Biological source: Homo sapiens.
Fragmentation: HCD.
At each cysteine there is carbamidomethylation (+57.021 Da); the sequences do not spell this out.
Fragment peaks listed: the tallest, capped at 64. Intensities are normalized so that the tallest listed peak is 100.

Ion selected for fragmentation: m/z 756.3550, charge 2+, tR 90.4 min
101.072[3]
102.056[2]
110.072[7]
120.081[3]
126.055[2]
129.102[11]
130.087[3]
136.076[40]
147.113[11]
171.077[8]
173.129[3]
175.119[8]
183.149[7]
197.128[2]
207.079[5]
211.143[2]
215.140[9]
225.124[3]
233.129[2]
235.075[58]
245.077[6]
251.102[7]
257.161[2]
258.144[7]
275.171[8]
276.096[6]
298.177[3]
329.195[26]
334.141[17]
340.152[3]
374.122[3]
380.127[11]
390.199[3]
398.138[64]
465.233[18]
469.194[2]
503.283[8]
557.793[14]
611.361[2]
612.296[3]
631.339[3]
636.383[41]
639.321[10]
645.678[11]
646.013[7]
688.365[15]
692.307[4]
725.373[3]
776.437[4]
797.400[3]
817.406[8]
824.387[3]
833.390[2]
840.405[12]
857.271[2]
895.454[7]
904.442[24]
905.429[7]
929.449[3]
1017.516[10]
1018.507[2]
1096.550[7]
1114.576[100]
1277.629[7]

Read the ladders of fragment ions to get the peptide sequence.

For precursor m/z 756.3550 and charge 2+: neutral mass 1510.695 Da.

y-ion ladder, read starting at the C-terminus, from H2O plus a proton (19.018):
y1 147.113: +128.095 = K
y2 275.171: +128.058 = Q
y3 390.199: +115.028 = D
y4 503.283: +113.084 = L/I
y5 631.339: +128.056 = Q
y6 688.365: +57.026 = G
y7 817.406: +129.041 = E
y8 904.442: +87.036 = S
y9 1017.516: +113.074 = L/I
y10 1114.576: +97.060 = P
y11 1277.629: +163.053 = Y
Step from the final y ion to the whole peptide (MH+): 234.07 = perhaps M(+15.99) + S (order unknown)

Start at 1.007 (a proton) and follow the b series from the N-terminus:
b2 235.075: +234.068 = perhaps M(+15.99) + S (order unknown)
b3 398.138: +163.063 = Y

So far the sequence reads <gap 234.068>YPLSEGQLDQK, with masses in place of the unread parts. L = Leu or Ile.

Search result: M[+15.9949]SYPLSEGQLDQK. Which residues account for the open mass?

The gap of 234.068 is M[+15.9949]S, calculated 234.067.
Peptide mass: 1510.697 Da (calculated).

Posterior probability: 0.99
Explained peaks: y10 1114.576, b3 398.138, b2 235.075, imm(Y) 136.076, y8 904.442, b3-CH4SO 334.141, y6 688.365, y10^2 557.793, y1-H2O 129.102, y1 147.113, b3-H2O 380.127, y11^2 639.321, y9 1017.516, y4 503.283, b2-CH4SO 171.077, y2 275.171, y7 817.406, int SY 251.102, y11 1277.629, int PL-CO 183.149, y2-NH3 258.144, a2 207.079, imm(Q) 101.072, y3 390.199, int PLSEGQ 612.296, y1-NH3 130.087, int PLS 298.177, y5 631.339, int PL 211.143, imm(E) 102.056, y2-H2O 257.161